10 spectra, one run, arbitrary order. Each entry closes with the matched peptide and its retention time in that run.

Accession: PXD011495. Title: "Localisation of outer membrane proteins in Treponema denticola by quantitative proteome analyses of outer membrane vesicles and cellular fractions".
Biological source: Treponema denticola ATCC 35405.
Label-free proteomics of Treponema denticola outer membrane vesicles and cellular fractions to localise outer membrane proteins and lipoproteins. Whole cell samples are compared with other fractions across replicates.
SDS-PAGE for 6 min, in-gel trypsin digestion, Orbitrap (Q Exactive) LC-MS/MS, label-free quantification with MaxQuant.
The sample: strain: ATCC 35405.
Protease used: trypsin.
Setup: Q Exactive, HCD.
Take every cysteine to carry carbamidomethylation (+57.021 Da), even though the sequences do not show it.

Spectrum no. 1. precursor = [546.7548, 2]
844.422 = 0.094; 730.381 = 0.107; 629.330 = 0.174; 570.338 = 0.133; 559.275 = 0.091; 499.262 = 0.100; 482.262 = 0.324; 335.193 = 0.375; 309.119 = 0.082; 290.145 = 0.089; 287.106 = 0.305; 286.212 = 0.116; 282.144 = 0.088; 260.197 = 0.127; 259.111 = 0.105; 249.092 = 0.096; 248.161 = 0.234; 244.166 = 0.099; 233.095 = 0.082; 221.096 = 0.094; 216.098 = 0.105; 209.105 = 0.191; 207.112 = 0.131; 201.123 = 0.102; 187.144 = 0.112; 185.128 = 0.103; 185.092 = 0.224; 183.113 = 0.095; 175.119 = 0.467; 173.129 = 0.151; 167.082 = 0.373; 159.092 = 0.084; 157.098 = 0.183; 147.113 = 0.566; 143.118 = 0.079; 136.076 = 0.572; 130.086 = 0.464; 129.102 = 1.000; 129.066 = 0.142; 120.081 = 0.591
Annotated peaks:
y1-H2O	129.102
immonium F	120.081
y1	147.113
y1-NH3	130.086
y3	335.193
y4	482.262
y2	248.161
b2-CH4SO	185.092
y5	629.330
y6	730.381
b2	249.092
a2	221.096
y7	844.422
Best candidate: M[Oxidation]TNTFFSTK (secure)
Recorded at 43.0 min

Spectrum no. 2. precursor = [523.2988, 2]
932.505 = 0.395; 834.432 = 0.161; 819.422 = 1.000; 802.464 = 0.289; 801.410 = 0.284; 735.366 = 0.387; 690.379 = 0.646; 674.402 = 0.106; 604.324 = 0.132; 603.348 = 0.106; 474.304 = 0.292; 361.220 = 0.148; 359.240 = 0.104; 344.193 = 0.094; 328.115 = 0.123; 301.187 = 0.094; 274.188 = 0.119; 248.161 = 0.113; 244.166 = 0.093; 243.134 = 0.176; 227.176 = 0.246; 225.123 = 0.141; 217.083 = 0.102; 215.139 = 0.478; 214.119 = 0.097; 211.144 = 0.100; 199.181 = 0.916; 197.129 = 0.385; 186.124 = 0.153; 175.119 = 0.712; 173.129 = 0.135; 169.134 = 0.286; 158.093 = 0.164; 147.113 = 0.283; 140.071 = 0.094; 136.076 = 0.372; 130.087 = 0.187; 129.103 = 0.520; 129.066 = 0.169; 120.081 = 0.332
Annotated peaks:
y7	819.422
a2	199.181
y1	175.119
y6	690.379
internal-LE-CO	215.139
y8	932.505
y4	474.304
y7-H2O	801.410
b2	227.176
internal-LE	243.134
y1-NH3	158.093
y3	361.220
internal-LE-H2O	225.123
y2	274.188
y5	603.348
internal-ES	217.083
y3-NH3	344.193
Best candidate: ILESELSVR (secure)
Recorded at 51.5 min

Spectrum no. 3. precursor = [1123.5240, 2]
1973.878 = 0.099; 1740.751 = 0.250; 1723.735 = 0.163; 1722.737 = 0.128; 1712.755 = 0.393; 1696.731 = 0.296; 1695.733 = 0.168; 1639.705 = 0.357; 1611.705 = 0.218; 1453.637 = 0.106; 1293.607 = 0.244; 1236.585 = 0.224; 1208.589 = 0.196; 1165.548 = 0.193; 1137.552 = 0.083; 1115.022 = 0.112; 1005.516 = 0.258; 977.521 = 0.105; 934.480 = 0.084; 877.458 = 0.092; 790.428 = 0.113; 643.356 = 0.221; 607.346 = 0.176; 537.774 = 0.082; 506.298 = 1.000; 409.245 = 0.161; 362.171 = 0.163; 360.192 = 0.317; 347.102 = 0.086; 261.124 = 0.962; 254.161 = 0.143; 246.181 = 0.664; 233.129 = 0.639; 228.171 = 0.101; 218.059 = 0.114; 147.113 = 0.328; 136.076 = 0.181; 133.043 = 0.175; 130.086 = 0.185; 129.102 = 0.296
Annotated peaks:
y4	506.298
internal-PY	261.124
y2	246.181
internal-PY-CO	233.129
a16	1712.755
b15	1639.705
y1	147.113
internal-PYV	360.192
y1-H2O	129.102
b9	1005.516
b16	1740.751
b12	1293.607
b11	1236.585
b5	643.356
a15	1611.705
a11	1208.589
b10	1165.548
y1-NH3	130.086
immonium Y	136.076
y5	607.346
immonium C(cam)	133.043
internal-TPY	362.171
b16-NH3	1723.735
y3	409.245
b2	254.161
b16-H2O	1722.737
internal-GC	218.059
b6	790.428
b13	1453.637
a9	977.521
y2-H2O	228.171
b7	877.458
internal-CGE	347.102
b8	934.480
a10	1137.552
Best candidate: RPLFEFSGACAGCGETPYVK (secure)
Recorded at 65.4 min

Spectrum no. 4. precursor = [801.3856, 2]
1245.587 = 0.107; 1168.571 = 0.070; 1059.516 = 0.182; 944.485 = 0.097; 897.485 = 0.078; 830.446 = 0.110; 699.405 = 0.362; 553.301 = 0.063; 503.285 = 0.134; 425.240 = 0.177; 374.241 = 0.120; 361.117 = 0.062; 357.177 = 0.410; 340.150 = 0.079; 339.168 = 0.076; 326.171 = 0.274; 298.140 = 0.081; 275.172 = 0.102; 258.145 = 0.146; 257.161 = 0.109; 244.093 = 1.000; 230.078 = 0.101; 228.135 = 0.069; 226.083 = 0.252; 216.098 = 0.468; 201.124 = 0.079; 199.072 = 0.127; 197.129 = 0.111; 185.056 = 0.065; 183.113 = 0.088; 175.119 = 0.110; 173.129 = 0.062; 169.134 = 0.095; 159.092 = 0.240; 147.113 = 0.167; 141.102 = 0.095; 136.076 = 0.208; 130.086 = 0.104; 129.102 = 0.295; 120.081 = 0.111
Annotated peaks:
b2	244.093
a2	216.098
b3	357.177
y6	699.405
y1-H2O	129.102
internal-PVE	326.171
b2-H2O	226.083
immonium W	159.092
y9	1059.516
internal-PVEV	425.240
y1	147.113
y2-NH3	258.145
y4	503.285
y3	374.241
internal-PV	197.129
y7	830.446
y2-H2O	257.161
y10	1245.587
y1-NH3	130.086
y2	275.172
internal-DN	230.078
y8	944.485
internal-PV-CO	169.134
b3-NH3	340.150
b3-H2O	339.168
internal-VQ	228.135
internal-PVEVQ	553.301
internal-DNM	361.117
Best candidate: NEIWDNMPVEVQK (secure)
Recorded at 64.4 min

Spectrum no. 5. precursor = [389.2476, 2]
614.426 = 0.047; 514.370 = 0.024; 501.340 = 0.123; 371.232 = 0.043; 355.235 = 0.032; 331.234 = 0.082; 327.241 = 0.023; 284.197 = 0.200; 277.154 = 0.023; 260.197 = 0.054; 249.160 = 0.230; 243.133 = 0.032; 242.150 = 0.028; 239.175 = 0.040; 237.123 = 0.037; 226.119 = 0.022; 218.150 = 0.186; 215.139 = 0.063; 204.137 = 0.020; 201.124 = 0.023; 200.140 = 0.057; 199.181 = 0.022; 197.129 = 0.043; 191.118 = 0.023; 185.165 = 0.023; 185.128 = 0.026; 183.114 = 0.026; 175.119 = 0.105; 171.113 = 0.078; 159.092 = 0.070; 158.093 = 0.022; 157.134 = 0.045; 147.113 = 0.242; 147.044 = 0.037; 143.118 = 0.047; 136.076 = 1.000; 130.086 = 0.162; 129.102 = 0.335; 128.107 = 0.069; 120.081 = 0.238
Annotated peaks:
immonium Y	136.076
y1-H2O	129.102
y1	147.113
a2	249.160
internal-LGL	284.197
y2	218.150
y1-NH3	130.086
y5	501.340
y3	331.234
internal-LG	171.113
y2-H2O	200.140
y6	614.426
internal-LG-CO	143.118
internal-LA-CO	157.134
internal-GLLA	355.235
internal-LA	185.128
y2-NH3	201.124
b2	277.154
Best candidate: YLGLLAK (secure)
Recorded at 56.9 min

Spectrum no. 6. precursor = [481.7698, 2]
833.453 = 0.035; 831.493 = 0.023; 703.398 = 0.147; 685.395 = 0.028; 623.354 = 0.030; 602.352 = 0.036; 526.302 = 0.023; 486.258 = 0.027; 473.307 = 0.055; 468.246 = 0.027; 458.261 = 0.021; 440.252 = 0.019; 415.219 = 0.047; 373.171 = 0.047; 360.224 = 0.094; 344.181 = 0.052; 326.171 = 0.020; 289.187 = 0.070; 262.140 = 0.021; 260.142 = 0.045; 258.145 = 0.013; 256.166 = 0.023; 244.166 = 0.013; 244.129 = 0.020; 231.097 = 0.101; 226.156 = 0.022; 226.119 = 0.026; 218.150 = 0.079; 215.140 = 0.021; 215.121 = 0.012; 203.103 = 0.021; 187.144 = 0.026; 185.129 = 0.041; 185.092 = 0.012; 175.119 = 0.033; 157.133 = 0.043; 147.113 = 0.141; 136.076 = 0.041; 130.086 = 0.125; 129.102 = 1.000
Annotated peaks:
y1-H2O	129.102
y7	703.398
y1	147.113
y1-NH3	130.086
y4	360.224
y2	218.150
y3	289.187
y5	473.307
internal-TEI	344.181
internal-TEIA	415.219
b2	260.142
y6	602.352
y8	831.493
internal-IAA	256.166
internal-TEI-H2O	326.171
Best candidate: MKTEIAAAK (secure)
Recorded at 25.0 min

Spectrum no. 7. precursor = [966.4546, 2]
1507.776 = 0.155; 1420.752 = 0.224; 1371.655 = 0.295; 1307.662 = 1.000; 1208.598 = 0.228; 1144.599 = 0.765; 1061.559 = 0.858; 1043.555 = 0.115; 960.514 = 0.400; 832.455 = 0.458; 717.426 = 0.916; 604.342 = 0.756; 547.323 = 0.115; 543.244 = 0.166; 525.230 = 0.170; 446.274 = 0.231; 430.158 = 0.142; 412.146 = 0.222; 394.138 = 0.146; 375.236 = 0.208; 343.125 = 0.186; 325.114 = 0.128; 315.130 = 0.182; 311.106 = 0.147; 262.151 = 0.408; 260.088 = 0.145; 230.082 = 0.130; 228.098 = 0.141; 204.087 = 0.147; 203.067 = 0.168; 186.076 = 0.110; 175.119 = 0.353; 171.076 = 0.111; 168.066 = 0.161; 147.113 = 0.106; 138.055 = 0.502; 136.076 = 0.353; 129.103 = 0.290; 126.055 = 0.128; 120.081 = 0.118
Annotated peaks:
y12-CH4SO	1307.662
y7	717.426
y10	1061.559
y11-CH4SO	1144.599
y6	604.342
y8	832.455
y2	262.151
y9	960.514
immonium Y	136.076
y1	175.119
y12	1371.655
y4	446.274
y11	1208.598
y13-CH4SO	1420.752
y3	375.236
b4-H2O	343.125
b2	203.067
b6-H2O	543.244
y14-CH4SO	1507.776
internal-YM[Oxidation]	311.106
b3	260.088
b5-H2O	430.158
y5	547.323
y10-H2O	1043.555
Best candidate: SDGTSLYM[Oxidation]TQDIGTAISR (secure)
Recorded at 61.3 min

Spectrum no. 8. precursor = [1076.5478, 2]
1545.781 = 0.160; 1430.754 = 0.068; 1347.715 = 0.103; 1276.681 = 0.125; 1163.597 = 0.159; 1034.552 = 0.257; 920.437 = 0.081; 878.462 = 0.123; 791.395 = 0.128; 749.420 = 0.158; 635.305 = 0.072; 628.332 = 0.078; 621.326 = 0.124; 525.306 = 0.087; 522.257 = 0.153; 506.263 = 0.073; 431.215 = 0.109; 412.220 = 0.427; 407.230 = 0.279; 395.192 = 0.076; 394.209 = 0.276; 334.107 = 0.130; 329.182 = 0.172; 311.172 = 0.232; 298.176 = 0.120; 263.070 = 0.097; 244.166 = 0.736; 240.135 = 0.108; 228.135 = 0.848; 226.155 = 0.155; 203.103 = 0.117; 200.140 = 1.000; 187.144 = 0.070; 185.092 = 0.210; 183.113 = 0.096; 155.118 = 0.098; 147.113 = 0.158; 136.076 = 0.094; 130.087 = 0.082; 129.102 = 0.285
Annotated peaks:
a2	200.140
b2	228.135
y2	244.166
b4-H2O	412.220
y1-H2O	129.102
y3	407.230
y9	1034.552
b3-H2O	311.172
internal-TT-H2O	185.092
b3	329.182
y14-CH4SO	1545.781
y10	1163.597
y1	147.113
y6	749.420
y2-H2O	226.155
y4	522.257
internal-DM[Oxidation]A	334.107
y11	1276.681
y5	621.326
y7	878.462
internal-TT	203.103
internal-TTID	431.215
y12	1347.715
internal-DM[Oxidation]	263.070
immonium Y	136.076
b5-H2O	525.306
y1-NH3	130.087
internal-KVDY	506.263
y13-CH4SO	1430.754
Best candidate: NITTIDM[Oxidation]ALEGVEKVDYPK (secure)
Recorded at 75.4 min

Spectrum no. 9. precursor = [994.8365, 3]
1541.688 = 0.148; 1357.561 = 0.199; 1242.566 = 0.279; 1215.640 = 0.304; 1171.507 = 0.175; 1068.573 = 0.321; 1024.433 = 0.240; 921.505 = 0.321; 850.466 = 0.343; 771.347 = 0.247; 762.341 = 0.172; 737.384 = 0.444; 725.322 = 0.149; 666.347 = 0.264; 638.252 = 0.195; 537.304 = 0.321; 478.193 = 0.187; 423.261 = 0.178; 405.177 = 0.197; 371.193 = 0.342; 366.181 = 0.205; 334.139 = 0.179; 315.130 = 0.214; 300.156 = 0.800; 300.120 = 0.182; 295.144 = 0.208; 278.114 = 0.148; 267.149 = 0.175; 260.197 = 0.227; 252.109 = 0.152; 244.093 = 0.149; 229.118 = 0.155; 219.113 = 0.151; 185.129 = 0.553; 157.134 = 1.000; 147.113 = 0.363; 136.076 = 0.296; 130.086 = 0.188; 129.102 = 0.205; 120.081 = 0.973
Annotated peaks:
a2	157.134
immonium F	120.081
b3	300.156
b2	185.129
y6	737.384
y1	147.113
y7	850.466
b4	371.193
y4	537.304
y8	921.505
y9	1068.573
y10	1215.640
immonium Y	136.076
b12	1242.566
y5	666.347
b15 2+	771.347
y2	260.197
internal-AEN	315.130
internal-FF	295.144
internal-FFA	366.181
y1-H2O	129.102
y1-NH3	130.086
internal-AENY	478.193
internal-PSD	300.120
internal-DAF	334.139
y3	423.261
internal-FF-CO	267.149
b15-H2O 2+	762.341
internal-ID	229.118
internal-HN	252.109
internal-AF	219.113
internal-EN	244.093
internal-NY	278.114
b15	1541.688
Best candidate: AIDAFSDALSHNPSDLLFFALAENYIK (secure)
Recorded at 82.6 min

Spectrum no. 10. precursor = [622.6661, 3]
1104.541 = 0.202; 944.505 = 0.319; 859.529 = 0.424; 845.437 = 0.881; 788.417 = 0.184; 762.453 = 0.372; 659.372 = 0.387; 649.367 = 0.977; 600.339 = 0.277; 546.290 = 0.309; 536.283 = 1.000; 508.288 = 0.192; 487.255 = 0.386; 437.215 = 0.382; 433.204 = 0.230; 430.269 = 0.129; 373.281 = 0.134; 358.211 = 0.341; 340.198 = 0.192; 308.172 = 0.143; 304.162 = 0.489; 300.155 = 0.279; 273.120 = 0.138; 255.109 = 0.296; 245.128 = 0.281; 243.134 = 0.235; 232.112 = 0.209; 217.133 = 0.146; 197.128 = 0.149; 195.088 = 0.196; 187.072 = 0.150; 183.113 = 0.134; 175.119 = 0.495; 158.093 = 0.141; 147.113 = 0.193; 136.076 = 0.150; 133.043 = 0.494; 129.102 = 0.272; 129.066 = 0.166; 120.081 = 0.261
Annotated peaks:
b5	536.283
b6	649.367
y7	845.437
y1	175.119
immonium C(cam)	133.043
y2	304.162
y5	659.372
b4	437.215
b7	762.453
y8	944.505
y4	546.290
internal-GLE	300.155
internal-LE	243.134
y3	433.204
y9	1104.541
b2	195.088
a5	508.288
y6	788.417
internal-GE	187.072
b3	308.172
y1-NH3	158.093
Best candidate: HGLEVILCVGELLEER (secure)
Recorded at 80.0 min